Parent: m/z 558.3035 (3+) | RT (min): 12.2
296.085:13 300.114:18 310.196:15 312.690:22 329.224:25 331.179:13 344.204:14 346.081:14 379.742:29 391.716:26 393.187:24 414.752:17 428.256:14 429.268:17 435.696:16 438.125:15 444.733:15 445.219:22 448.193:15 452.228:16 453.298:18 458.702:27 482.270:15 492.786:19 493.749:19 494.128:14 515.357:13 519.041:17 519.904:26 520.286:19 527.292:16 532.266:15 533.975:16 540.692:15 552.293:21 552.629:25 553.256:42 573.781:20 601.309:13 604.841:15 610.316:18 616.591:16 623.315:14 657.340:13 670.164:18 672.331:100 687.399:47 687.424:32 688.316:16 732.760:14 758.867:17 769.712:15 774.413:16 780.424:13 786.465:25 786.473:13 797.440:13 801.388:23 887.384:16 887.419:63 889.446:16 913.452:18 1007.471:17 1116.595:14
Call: DKKTITVSQDEGVRP (90%)
Calculated mass: 1671.8792 Da | Precursor mass error: +5.7 ppm | Measured neutral mass: 1671.889 Da
Peak labels:
mz,ion
672.331,y_6
887.419,y_8
687.399,b_6
552.629,prec-NH3³⁺
552.293,prec-H2O³⁺
493.749,y_9²⁺
435.696,y_8-NH3²⁺
344.204,b_6²⁺
428.256,y_4
623.315,b_11²⁺
1116.595,b_10
786.473,b_7

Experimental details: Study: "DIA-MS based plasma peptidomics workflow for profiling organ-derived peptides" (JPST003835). Sample: Mus musculus. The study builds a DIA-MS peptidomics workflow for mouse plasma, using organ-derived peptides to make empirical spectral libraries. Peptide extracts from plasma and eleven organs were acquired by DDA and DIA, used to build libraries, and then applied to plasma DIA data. Conditions of this sample: material: liver; extract: endogenous peptide extract. Which protease was used? None; the peptides were measured undigested. The data come from timsTOF HT.